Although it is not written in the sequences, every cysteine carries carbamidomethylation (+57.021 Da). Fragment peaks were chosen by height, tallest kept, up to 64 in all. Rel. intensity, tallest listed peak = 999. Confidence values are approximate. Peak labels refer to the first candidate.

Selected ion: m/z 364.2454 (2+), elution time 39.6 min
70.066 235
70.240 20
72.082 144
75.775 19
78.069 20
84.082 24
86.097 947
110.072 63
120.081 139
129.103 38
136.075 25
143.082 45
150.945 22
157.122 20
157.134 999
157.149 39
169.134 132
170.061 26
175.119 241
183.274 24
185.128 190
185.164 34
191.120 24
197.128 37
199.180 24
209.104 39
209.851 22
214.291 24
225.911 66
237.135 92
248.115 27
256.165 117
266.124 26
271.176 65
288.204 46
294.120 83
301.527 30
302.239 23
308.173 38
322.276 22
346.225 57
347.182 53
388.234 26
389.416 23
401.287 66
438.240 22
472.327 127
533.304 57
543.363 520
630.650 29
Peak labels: [(175.119, "y1"), (288.204, "y2"), (401.287, "y3"), (472.327, "y4"), (543.363, "y5"), (185.128, "b2"), (256.165, "b3"), (271.176, "y2-NH3"), (157.134, "a2"), (143.082, "internal-AA"), (86.097, "imm. L/I")]
Proposed peptides:
#1 ALAALIR (confidence 80%)
#2 ALAALLR (confidence 15%)
I/L variants: identical fragment masses.

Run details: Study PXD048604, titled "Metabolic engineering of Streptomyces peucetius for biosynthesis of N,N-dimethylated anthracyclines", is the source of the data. The analysed material came from Streptomyces peucetius subsp. caesius. Proteins were cut into peptides with trypsin. Measured on Q Exactive HF (HCD).